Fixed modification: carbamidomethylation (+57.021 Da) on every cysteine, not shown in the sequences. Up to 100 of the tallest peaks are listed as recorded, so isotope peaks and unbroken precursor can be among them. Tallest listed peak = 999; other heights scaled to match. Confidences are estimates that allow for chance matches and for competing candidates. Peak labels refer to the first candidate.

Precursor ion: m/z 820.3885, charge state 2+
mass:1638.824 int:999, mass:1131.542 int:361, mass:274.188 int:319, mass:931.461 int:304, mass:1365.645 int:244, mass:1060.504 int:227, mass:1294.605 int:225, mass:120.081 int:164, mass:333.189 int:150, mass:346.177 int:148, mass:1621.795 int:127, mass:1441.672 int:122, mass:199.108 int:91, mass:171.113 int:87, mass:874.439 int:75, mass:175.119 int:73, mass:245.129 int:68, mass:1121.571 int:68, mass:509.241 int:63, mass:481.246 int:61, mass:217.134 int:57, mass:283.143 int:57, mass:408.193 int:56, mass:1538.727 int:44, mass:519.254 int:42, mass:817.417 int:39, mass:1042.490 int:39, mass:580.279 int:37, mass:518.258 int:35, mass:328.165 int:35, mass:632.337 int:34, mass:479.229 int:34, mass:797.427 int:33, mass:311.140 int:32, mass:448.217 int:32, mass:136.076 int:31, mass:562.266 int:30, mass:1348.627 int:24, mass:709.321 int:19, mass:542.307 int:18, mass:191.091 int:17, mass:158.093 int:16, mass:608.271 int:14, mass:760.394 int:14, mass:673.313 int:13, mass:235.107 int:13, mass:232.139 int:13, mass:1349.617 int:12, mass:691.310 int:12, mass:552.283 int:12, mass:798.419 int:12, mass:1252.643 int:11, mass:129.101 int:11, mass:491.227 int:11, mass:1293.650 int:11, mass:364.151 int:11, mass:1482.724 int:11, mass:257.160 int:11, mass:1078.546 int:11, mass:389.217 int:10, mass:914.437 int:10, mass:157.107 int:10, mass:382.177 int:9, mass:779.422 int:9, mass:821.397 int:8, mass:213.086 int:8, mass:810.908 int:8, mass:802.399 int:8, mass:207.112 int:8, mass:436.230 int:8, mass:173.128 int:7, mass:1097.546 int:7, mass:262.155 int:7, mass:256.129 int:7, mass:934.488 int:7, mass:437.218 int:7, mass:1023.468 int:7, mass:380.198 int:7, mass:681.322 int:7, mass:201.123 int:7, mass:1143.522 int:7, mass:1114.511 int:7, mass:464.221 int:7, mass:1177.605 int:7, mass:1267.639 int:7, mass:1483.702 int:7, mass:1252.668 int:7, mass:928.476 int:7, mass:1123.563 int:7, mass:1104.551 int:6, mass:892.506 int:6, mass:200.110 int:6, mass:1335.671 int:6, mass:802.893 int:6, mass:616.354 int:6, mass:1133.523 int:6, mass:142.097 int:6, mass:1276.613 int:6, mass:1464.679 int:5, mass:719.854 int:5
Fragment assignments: 120.081 immonium F | 136.076 immonium Y | 157.107 y1-H2O | 158.093 y1-NH3 | 171.113 a2 | 175.119 y1 | 199.108 b2 | 200.110 b2+i | 207.112 int. YA-CO | 217.134 int. PF-CO | 232.139 y2 | 235.107 int. YA | 245.129 int. PF | 283.143 int. FY-CO | 311.140 int. FY | 328.165 b3-H2O | 333.189 y3 | 346.177 b3 | 364.151 int. YAE | 382.177 int. FYA | 408.193 int. PFY | 448.217 y4 | 479.229 int. PFYA | 481.246 a4 | 491.227 b4-H2O | 509.241 b4 | 519.254 y5 | 552.283 a5 | 562.266 b5-H2O | 580.279 b5 | 608.271 int. PFYAE | 632.337 y6 | 681.322 a6 | 691.310 b6-H2O | 709.321 b6 | 760.394 y7 | 817.417 y8 | 874.439 y9 | 914.437 y10-NH3 | 931.461 y10 | 1042.490 y11-H2O | 1060.504 y11 | 1114.511 y12-NH3 | 1131.542 y12 | 1294.605 y13 | 1441.672 y14 | 1538.727 y15
Peptide: TPFYAEGGGQLADTGR
Posterior probability: 0.99
PTMs: none
Mass error: -0.8 ppm
Intensity explained: 57%
Protein match: Alanine--tRNA ligase (alaS2, A0ABY3ZA84)
Position in protein: 503-518
Measured neutral mass: 1638.762 Da

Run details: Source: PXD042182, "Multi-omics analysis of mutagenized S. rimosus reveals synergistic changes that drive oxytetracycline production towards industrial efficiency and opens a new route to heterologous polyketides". Source organism: Streptomyces rimosus subsp. rimosus. The sample: material: cells. Proteins were proteolysed with trypsin. The instrument in this experiment was Q Exactive HF. These are deconvoluted peaks, so an ion of higher charge, the precursor included, can appear at its 1+ m/z.